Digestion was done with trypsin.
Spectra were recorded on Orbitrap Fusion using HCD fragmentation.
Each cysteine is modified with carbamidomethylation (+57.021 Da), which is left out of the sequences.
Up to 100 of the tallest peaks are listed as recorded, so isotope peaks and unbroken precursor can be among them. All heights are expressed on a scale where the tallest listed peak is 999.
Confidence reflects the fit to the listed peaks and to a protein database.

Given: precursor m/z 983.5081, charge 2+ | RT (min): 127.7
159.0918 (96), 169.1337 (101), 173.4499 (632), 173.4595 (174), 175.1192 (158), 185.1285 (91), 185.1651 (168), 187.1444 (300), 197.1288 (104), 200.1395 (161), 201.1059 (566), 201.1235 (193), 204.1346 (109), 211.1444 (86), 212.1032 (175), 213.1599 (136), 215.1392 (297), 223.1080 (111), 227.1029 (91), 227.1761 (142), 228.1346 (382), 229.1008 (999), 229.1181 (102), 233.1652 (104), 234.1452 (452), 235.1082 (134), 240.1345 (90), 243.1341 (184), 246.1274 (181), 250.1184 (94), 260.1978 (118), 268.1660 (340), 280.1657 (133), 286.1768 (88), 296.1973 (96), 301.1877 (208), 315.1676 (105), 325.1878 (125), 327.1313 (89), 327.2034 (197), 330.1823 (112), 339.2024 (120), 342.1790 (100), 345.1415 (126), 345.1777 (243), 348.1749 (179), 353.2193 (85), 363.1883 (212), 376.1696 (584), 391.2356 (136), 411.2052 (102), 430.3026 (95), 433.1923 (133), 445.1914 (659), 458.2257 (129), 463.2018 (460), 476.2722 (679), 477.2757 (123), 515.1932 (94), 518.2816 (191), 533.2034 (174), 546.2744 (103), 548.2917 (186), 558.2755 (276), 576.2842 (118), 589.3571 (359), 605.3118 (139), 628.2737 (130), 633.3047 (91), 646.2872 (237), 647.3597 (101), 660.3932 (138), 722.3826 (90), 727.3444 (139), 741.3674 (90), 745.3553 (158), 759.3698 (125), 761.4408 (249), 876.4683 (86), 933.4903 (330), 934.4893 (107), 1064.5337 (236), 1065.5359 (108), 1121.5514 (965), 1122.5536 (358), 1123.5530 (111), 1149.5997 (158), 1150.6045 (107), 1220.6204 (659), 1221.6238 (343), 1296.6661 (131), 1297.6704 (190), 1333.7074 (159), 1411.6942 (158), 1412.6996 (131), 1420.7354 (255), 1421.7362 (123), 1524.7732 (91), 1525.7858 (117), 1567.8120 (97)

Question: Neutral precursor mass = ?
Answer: Taking the proton mass 1.00728 off the m/z and then multiplying by 2 gives 1965.002 Da.

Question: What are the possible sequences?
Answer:
1. GLPMFSIVGMGDTAILESK (confidence 0.99)

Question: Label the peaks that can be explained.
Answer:
234.15 → y2
268.17 → b3
286.18 → TAI internal
345.14 → GDTA internal
345.18 → y3-H2O
363.19 → y3
376.17 → PMF internal
463.20 → PMFS internal
476.27 → y4
477.28 → y4 13C
518.28 → a5
546.27 → b5
576.28 → PMFSI internal
589.36 → y5
605.31 → a6
633.30 → b6
660.39 → y6
761.44 → y7
876.47 → y8
933.49 → y9
934.49 → y9 13C
1064.53 → y10
1065.54 → y10 13C
1121.55 → y11
1122.55 → y11 13C
1123.55 → y11 13C2
1220.62 → y12
1221.62 → y12 13C
1333.71 → y13
1420.74 → y14
1421.74 → y14 13C
1567.81 → y15